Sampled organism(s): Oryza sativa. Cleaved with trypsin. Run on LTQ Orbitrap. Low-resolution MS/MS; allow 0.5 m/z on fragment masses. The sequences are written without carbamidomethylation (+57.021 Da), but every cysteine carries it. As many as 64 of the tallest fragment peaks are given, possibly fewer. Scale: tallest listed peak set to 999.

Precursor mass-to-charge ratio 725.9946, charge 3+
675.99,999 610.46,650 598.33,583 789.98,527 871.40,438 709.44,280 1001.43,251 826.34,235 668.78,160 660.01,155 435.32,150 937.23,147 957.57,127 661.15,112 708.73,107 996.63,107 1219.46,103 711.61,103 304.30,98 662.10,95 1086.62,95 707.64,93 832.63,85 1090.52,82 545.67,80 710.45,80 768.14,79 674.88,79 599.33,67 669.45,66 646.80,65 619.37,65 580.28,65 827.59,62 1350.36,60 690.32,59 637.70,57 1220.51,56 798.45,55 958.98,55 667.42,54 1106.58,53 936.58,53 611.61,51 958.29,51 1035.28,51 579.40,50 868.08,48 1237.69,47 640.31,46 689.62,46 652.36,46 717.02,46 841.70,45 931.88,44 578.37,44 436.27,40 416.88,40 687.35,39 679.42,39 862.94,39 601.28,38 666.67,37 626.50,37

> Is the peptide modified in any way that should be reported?
Negative.

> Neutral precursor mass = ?
2174.962 Da, from (m/z − 1.00728) × 3.

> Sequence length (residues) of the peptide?
Peptide length = 17 residues.

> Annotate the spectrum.
304.30 [y(2)]; 435.32 [y(3)]; 598.33 [y(4)]; 826.34 [y(6)]; 957.57 [y(7)]; 1086.62 [y(8)]; 768.14 [y(11) 2+]; 832.63 [y(12) 2+]; 868.08 [y(13) 2+]; 996.63 [y(15) 2+]; 798.45 [b(7)]; 1090.52 [b(9)]; 545.67 [b(9) 2+]; 1219.46 [b(10)]; 610.46 [b(10) 2+]; 675.99 [b(11) 2+]; 789.98 [b(13) 2+]; 871.40 [b(14) 2+]; 937.23 [b(15) 2+]; 1001.43 [b(16) 2+]; 580.28 [y(4)-H2O]; 709.44 [y(5)-H2O]; 436.27 [y(3) isotope]; 599.33 [y(4) isotope]; 1220.51 [b(10) isotope]

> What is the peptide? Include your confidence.
#1 LAEQAERYEEMVEYMER (confident)